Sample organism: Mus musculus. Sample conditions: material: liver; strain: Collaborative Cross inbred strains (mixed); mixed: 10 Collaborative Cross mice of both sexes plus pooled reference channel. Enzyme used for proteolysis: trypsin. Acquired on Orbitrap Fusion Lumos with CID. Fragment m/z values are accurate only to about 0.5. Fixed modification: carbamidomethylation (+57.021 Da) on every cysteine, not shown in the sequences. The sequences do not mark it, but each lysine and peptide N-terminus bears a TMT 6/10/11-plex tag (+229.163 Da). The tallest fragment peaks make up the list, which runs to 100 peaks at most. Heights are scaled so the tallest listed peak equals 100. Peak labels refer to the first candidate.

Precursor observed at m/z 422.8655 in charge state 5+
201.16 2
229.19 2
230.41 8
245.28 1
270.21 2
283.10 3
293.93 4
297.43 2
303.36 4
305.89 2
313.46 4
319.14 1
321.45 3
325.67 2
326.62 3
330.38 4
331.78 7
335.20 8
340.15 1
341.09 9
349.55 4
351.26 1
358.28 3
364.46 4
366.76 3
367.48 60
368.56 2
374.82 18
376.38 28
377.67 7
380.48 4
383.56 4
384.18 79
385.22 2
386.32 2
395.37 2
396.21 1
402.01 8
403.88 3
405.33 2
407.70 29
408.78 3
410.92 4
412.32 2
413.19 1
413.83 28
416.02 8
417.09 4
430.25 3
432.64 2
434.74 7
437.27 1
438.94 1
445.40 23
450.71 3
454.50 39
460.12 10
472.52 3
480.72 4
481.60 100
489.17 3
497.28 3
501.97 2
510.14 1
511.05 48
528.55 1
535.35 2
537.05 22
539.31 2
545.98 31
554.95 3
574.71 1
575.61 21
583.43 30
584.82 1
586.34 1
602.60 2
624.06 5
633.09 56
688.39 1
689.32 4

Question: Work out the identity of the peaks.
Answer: [(341.09, "b(7) 3+"), (367.48, "y(2) 2+"), (376.38, "y(1)"), (384.18, "b(8) 3+"), (402.01, "y(6) 3+"), (445.40, "b(6)-H2O 2+"), (454.50, "b(6) 2+"), (460.12, "b(10) 3+"), (481.60, "y(4) 2+"), (511.05, "b(7) 2+"), (545.98, "y(5) 2+"), (575.61, "b(8) 2+"), (633.09, "b(9) 2+")]

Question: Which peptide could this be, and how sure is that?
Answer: SHRPVTLEDLKK
Confidence: highly likely, 90%
Runners-up: none

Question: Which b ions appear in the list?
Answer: b6, b7, b8, b9 and b10.

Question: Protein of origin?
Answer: Cytochrome P450 4V2 (Cyp4v2, Q9DBW0), residues 366 to 377 (not unique: other genes encoding it, 1).

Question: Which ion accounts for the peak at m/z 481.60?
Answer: mz=481.60; ion=y(4) 2+; description=the last 4 residues (DLKK), charge 2+

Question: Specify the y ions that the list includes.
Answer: y1, y2, y4, y5 and y6.